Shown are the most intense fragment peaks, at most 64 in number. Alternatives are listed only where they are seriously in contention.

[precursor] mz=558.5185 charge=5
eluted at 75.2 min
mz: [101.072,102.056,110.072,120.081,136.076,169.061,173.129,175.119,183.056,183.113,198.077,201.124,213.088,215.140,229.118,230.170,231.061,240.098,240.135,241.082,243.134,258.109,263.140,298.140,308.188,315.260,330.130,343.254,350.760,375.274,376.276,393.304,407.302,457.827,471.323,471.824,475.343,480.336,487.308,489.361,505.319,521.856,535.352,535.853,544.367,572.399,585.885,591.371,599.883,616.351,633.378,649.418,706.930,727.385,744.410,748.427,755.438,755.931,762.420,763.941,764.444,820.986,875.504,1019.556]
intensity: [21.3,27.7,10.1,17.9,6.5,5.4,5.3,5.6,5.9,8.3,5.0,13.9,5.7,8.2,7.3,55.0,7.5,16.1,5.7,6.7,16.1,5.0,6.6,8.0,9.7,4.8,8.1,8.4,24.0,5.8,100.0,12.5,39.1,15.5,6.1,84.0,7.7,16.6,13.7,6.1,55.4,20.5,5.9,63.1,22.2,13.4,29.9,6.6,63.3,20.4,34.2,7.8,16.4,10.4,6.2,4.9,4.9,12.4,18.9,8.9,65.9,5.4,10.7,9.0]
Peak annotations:
376.276,y1 +K[TMT6plex]
505.319,y2 +E
633.378,y3 +Q
762.420,y4 +E
875.504,y5 +L
1019.556,y7 +GS
343.254,b1 +[TMT6plex]-I
350.760,b2²⁺ +K[TMT6plex]
407.302,b3²⁺ +L
471.824,b4²⁺ +E
535.853,b5²⁺ +Q
599.883,b6²⁺ +Q
649.418,b7²⁺ +V
706.930,b8²⁺ +D
764.444,b9²⁺ +D
820.986,b10²⁺ +L
487.308,y2-H2O
616.351,y3-NH3
308.188,y3-H2O²⁺
744.410,y4-H2O
591.371,b6-NH3²⁺
755.438,b9-H2O²⁺
755.931,b9-NH3²⁺
315.260,a1
173.129,int(SL-CO)
183.113,int(SL-H2O)
201.124,int(SL)
215.140,int(LE-CO)
229.118,int(DL)
231.061,int(DD)
240.098,int(EQ-H2O)
243.134,int(LE)
258.109,int(EQ)
330.130,int(VDD)
101.072,immonium Q
102.056,immonium E
230.170,whole tag
Proposed peptide: [TMT6plex]-IK[TMT6plex]LEQQVDDLEGSLEQEK[TMT6plex]
P(correct): 0.99
Precursor mass error: +3.1 ppm
Explained intensity: 76%
Measured neutral mass: 2787.556 Da

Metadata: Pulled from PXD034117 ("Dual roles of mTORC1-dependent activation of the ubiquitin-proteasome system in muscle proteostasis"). Sampled organism(s): Mus musculus. Sample conditions: material: skeletal muscle. Proteolysis was carried out with trypsin. Acquisition was done on Q Exactive HF.